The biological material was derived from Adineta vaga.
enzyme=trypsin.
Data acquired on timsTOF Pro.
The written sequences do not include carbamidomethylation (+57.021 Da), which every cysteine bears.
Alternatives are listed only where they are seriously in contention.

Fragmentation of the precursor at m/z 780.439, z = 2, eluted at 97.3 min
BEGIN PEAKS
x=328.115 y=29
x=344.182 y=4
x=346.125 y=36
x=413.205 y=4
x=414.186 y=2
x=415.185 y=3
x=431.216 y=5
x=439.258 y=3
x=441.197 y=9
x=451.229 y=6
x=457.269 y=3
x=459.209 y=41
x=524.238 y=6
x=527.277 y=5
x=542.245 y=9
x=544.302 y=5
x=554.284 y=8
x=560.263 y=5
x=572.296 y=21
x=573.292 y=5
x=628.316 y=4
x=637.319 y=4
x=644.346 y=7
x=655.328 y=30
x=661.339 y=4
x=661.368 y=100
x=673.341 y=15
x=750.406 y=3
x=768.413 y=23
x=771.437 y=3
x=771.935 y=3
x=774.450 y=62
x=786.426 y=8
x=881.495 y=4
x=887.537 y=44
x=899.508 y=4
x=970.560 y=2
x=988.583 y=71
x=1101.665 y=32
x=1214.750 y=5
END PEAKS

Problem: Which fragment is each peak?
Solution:
* 328.115 = b3-H2O
* 344.182 = int. TEL
* 346.125 = b3
* 431.216 = a4
* 441.197 = b4-H2O
* 451.229 = y3
* 457.269 = int. TELL
* 459.209 = b4
* 544.302 = a5
* 554.284 = b5-H2O
* 572.296 = b5
* 644.346 = y5-NH3
* 655.328 = b6-H2O
* 661.368 = y5
* 673.341 = b6
* 768.413 = b7-H2O
* 771.437 = p-H2O++
* 771.935 = p-H2O++ 13C
* 774.450 = y6
* 786.426 = b7
* 881.495 = b8-H2O
* 887.537 = y7
* 899.508 = b8
* 988.583 = y8
* 1101.665 = y9
* 1214.750 = y10

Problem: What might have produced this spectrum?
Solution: DTELLTLIPIFER
Certainty: 0.99

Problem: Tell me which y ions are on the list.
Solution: y3, y5, y6, y7, y8, y9 and y10.

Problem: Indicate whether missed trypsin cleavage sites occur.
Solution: No site was missed.

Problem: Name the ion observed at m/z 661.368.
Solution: m/z 661.368 is due to y5, that is, the last 5 residues (PIFER), charge 1+.